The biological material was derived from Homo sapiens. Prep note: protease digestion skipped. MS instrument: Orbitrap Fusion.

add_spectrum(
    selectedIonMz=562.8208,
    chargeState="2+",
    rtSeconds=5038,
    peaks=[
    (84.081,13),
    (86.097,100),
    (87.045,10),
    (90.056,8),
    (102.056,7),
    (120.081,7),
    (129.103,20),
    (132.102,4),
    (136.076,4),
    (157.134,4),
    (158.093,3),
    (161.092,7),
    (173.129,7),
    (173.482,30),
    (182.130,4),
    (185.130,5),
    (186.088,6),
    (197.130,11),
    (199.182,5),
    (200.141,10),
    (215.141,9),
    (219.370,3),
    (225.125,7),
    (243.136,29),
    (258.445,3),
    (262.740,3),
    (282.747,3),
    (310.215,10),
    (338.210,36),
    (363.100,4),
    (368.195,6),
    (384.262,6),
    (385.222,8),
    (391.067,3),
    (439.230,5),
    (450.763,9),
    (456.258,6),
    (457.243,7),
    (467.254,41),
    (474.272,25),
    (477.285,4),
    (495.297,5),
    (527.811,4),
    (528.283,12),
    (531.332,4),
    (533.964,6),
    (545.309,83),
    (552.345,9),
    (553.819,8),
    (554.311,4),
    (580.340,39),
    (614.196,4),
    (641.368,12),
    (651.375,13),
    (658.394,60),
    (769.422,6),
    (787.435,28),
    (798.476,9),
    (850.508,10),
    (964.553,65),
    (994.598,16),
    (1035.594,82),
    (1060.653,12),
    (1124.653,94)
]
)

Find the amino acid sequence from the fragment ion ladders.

The neutral mass of the precursor (m/z 562.8208, 2+) is 1123.627 Da.

The y ladder begins at 19.018 (water plus a proton) and is read from the C-terminus:
y1 90.056: +71.038 = A
y2 161.092: +71.036 = A
y? 474.272: +313.180 = a stretch that the mass alone does not identify
y? 545.309: +71.037 = A
y? 658.394: +113.085 = L/I
y? 787.435: +129.041 = E
MH+ minus the last y ion: 337.20 = a stretch that the mass alone does not identify

b ions in order from the N-terminus, measured from a proton (1.007):
b? 225.125: +224.118 = a stretch that the mass alone does not identify
b? 338.210: +113.085 = L/I
b? 467.254: +129.044 = E
b? 580.340: +113.086 = L/I
b? 651.375: +71.035 = A
b? 850.508: +199.133 = a gap, perhaps A + K
b? 964.553: +114.045 = N
b? 1035.594: +71.041 = A
Whole peptide (MH+, less water) minus the last b ion: 71.03 = A

Sequence with mass gaps: [224.118]LELA[199.133]NAA. L is written for L/I.

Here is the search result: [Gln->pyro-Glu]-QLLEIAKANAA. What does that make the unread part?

[Gln->pyro-Glu]-QL accounts for the 224.118 gap (calc. 224.116).
KA accounts for the 199.133 gap (calc. 199.132).
The peptide's calculated mass is 1123.624 Da.

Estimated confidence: almost certain, 99%
Assigned peaks: 86.097 Imm-L/I, 545.309 y6+, 1035.594 b10+, 964.553 b9+, 658.394 y7+, 467.254 b4+, 580.340 b5+, 338.210 b3+, 243.136 int. LE, 787.435 y8+, 474.272 y5+, 84.081 Imm-K-NH3, 651.375 b6+, 641.368 y7-NH3+, 528.283 y6-NH3+, 197.130 a2+, 200.141 int. AK, 310.215 a3+, 850.508 b8+, 552.345 a5+, 215.141 int. LE-CO, 450.763 y9++, 90.056 y1+, 553.819 parent-H2O++, 385.222 y8-H2O++, 457.243 y5-NH3+, 102.056 Imm-E, 225.125 b2+, 161.092 y2+, 384.262 int. IAKA, 769.422 y8-H2O+, 186.088 int. AN, 185.130 int. IA, 157.134 int. IA-CO, 554.311 parent-NH3++, 158.093 int. AN-CO